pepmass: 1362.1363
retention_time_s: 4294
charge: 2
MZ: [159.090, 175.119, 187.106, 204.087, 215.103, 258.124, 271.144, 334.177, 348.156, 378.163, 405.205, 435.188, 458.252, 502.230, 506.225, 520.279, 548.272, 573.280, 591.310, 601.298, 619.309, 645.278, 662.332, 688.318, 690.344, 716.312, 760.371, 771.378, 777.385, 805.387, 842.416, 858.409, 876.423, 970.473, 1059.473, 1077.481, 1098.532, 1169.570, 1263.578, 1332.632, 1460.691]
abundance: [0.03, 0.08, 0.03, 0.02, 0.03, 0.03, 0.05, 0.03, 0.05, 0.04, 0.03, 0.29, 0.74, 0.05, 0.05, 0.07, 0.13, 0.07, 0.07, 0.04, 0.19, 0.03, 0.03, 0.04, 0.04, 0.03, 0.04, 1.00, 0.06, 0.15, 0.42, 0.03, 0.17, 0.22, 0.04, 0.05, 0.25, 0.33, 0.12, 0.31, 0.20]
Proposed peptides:
#1 DVYGIAWASNWQYAQQAPTDPWR, 0.99
Molecular formula: C126H171N33O36 | Calculated monoisotopic mass: 2722.2564 Da | Error: +0.6 ppm | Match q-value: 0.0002
Matched peaks:
| m/z | ion |
|---|---|
| 771.378 | y(6)+ |
| 458.252 | y(3)+ |
| 842.416 | y(7)+ |
| 1169.570 | y(10)+ |
| 1332.632 | y(11)+ |
| 435.188 | b(4)+ |
| 1098.532 | y(9)+ |
| 970.473 | y(8)+ |
| 1460.691 | y(12)+ |
| 619.309 | b(6)+ |
| 876.423 | b(8)+ |
| 805.387 | b(7)+ |
| 548.272 | b(5)+ |
| 1263.578 | b(11)+ |
| 175.119 | y(1)+ |
| 520.279 | a(5)+ |
| 591.310 | a(6)+ |
| 573.280 | y(4)+ |
| 378.163 | b(3)+ |
| 601.298 | b(6)-H2O+ |
| 215.103 | b(2)+ |
| 858.409 | b(8)-H2O+ |
| 334.177 | int(YGI) |
| 258.124 | int(AW) |
| 159.090 | W immonium |
| 187.106 | a(2)+ |

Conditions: Protease for the digest: trypsin.